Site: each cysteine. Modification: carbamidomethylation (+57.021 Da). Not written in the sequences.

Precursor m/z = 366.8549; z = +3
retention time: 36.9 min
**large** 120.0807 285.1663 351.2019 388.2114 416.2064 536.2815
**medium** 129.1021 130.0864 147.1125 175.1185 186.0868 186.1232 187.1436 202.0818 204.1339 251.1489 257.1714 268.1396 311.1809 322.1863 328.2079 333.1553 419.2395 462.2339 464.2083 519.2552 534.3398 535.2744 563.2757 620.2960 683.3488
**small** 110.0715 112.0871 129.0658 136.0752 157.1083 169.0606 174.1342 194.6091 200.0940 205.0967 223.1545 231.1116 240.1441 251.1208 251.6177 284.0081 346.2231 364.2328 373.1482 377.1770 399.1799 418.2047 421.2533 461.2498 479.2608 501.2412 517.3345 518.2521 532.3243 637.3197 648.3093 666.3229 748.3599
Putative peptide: RQMFGQFGK [firm]
Calculated monoisotopic mass: 1097.5440 Da | Share of listed intensity explained: 76% | Backbone bonds with an ion: 7 of 8 | Measured neutral mass: 1097.543 Da | Residues the ladder does not order: R1-Q2
Ion assignments: 112.0871 = imm R-NH3, 120.0807 = imm F, 129.1021 = y1-H2O+, 130.0864 = y1-NH3+, 147.1125 = y1+, 186.0868 = int(GQ), 186.1232 = y2-H2O+, 200.0940 = b3-NH3++, 204.1339 = y2+, 205.0967 = int(FG), 257.1714 = a2+, 268.1396 = b2-NH3+, 285.1663 = b2+, 333.1553 = int(FGQ), 351.2019 = y3+, 388.2114 = a3+, 399.1799 = b3-NH3+, 416.2064 = b3+, 461.2498 = y4-H2O+, 462.2339 = y4-NH3+, 479.2608 = y4+, 519.2552 = y5-NH3+, 536.2815 = y5+, 563.2757 = b4+, 620.2960 = b5+, 666.3229 = y6-NH3+, 683.3488 = y6+, 748.3599 = b6+

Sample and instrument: Sample from Homo sapiens. Precursors were fragmented using HCD.